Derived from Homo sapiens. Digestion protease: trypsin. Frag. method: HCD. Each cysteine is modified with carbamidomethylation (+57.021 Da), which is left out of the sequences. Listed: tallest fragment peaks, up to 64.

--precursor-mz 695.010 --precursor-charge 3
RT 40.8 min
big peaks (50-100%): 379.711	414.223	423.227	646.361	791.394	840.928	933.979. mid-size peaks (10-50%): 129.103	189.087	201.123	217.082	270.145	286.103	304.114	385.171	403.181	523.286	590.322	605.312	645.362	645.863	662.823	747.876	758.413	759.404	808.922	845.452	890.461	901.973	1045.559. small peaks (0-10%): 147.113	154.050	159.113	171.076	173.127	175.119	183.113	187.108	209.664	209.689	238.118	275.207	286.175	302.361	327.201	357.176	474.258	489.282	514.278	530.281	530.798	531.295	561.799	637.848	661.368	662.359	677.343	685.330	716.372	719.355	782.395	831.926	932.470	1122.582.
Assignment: SESVVSGLDSPAKTSSM(ox)EKK
Confidence: very strong, 99%
Formula: C85H147N23O35S
Calculated mass: 2082.0151 Da
Share of listed intensity explained: 47%
Cleavages seen: 10 of 19
Species: Homo sapiens
Observed mass: 2082.008 Da
Residues whose order the peaks leave open: S1-E2, G7-L8, P11-E18
Labelled peaks: 147.113 [y1], 275.207 [y2], 1122.582 [y10], 561.799 [y10++], 605.312 [y11++], 662.823 [y12++], 747.876 [y14++], 791.394 [y15++], 840.928 [y16++], 890.461 [y17++], 933.979 [y18++], 217.082 [b2], 304.114 [b3], 403.181 [b4], 129.103 [y1-H2O], 782.395 [y15-H2O++], 831.926 [y16-H2O++], 901.973 [y18-CH4SO++], 286.103 [b3-H2O], 385.171 [b4-H2O], 189.087 [a2], 159.113 [int SV-CO], 187.108 [int SV], 286.175 [int SVV]